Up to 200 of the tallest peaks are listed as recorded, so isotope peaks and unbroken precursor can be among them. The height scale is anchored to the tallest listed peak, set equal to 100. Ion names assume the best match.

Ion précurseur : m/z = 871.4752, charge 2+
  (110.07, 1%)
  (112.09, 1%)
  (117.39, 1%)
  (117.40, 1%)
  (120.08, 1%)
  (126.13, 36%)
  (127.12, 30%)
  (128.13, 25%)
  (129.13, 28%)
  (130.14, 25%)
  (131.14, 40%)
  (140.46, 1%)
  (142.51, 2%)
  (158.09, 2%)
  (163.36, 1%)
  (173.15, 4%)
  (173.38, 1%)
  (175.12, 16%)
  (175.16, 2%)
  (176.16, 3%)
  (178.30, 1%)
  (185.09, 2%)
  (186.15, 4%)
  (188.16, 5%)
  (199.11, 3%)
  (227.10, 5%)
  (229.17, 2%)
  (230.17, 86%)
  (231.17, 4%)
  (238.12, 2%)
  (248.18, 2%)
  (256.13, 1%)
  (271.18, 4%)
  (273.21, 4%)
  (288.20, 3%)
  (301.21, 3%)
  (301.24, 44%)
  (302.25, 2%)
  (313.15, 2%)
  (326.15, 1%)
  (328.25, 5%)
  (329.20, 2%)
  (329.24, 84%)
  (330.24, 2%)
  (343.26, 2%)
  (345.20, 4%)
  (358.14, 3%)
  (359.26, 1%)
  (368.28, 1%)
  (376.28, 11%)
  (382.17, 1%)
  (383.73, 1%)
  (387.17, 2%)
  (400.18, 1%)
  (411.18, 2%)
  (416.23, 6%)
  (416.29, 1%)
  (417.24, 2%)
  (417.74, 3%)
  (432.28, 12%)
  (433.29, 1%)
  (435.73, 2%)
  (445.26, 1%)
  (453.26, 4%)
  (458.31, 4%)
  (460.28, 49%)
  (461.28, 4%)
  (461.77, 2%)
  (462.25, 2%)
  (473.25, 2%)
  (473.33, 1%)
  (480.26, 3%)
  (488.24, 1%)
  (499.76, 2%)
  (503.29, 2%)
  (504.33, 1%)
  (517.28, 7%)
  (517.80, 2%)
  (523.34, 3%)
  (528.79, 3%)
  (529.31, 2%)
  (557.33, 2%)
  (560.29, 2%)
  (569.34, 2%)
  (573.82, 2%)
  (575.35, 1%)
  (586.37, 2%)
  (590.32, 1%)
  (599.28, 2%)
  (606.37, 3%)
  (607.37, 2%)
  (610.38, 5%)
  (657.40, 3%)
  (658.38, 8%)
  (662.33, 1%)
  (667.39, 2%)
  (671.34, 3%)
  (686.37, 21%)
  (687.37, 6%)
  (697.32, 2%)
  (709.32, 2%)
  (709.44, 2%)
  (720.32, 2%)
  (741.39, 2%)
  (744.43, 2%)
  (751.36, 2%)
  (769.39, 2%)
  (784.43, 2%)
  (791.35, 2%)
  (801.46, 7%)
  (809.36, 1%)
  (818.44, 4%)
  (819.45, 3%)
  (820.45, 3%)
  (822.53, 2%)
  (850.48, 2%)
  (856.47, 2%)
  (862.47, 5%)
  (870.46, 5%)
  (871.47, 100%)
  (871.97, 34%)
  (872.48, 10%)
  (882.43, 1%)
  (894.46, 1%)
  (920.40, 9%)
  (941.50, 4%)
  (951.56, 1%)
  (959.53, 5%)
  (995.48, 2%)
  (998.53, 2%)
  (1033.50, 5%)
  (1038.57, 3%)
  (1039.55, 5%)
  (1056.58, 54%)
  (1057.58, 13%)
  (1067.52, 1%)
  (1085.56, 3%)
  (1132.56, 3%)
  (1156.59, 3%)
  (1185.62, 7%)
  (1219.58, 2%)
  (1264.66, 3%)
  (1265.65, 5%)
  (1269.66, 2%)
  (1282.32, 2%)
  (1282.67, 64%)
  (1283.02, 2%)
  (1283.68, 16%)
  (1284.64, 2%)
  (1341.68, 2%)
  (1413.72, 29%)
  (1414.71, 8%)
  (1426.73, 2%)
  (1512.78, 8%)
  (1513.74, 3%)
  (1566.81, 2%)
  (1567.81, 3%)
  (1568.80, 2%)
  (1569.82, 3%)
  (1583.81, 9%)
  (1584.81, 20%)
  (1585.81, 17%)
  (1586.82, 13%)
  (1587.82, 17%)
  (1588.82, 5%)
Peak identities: 175.12 y1, 288.20 y2, 458.31 y4, 586.37 y5, 657.40 y6, 744.43 y7, 801.46 y8, 959.53 y10, 480.26 y10^2, 1056.58 y11, 528.79 y11^2, 1185.62 y12, 1282.67 y13, 1413.72 y14, 329.24 b1, 460.28 b2, 557.33 b3, 686.37 b4, 941.50 b7, 1085.56 b9, 1156.59 b10, 1284.64 b11, 1341.68 b12, 158.09 y1-NH3, 271.18 y2-NH3, 569.34 y5-NH3, 784.43 y8-NH3, 1038.57 y11-H2O, 1039.55 y11-NH3, 1264.66 y13-H2O, 1265.65 y13-NH3, 301.24 a1, 432.28 a2, 658.38 a4, 862.47 p-H2O^2, 871.47 p^2, 185.09 int PS, 199.11 int PE-CO, 227.10 int PE, 238.12 int PSA-H2O, 256.13 int PSA, 313.15 int PSAG, 358.14 int MPE, 112.09 Imm-R-NH3, 230.17 tag ion, 126.13 tag reporter, 127.12 tag reporter, 128.13 tag reporter, 129.13 tag reporter, 130.14 tag reporter, 131.14 tag reporter, 231.17 tag ion 13C, 302.25 a1 13C, 330.24 b1 13C, 687.37 b4 13C, 871.97 p^2 13C, 872.48 p^2 13C2, 1057.58 y11 13C, 1283.68 y13 13C, 1414.71 y14 13C
Assignment: (+229.16)-VMPEPSAGSAQGLLR - very high, 99%
Modified residues: a TMT 6/10/11-plex tag on the N-terminus | Chemical formula: C72[13C]4H129N20[15N]O23S | Calculated monoisotopic mass: 1740.9395 Da | Explained intensity: 74% | Cleavages seen: 13 of 14 | Residues the ladder does not order: S6-A7
Probably mixed in: (+229.16)-DGASC(+57.02)AELVSFK(+229.16), 2+, precursor 871.47. Ions: 376.28 y1, 473.25 b3, 523.34 y2, 560.29 b4, 610.38 y3, 709.44 y4, 720.32 b5, 791.35 b6, 822.53 y5, 920.40 b7, 1132.56 b9, 1219.58 b10, 1269.66 y9

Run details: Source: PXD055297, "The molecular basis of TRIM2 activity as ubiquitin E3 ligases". The study's record names Homo sapiens and Mus musculus. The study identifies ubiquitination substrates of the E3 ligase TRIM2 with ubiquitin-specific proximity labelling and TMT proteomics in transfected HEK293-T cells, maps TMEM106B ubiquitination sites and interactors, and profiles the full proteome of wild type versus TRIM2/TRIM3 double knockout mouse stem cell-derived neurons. Sample details: method: TMT isobaric labelling, high pH reversed-phase fractionation, nanoLC-MS/MS DDA; fraction: fraction 11. enzyme=trypsin. MS2 fragmentation method: HCD.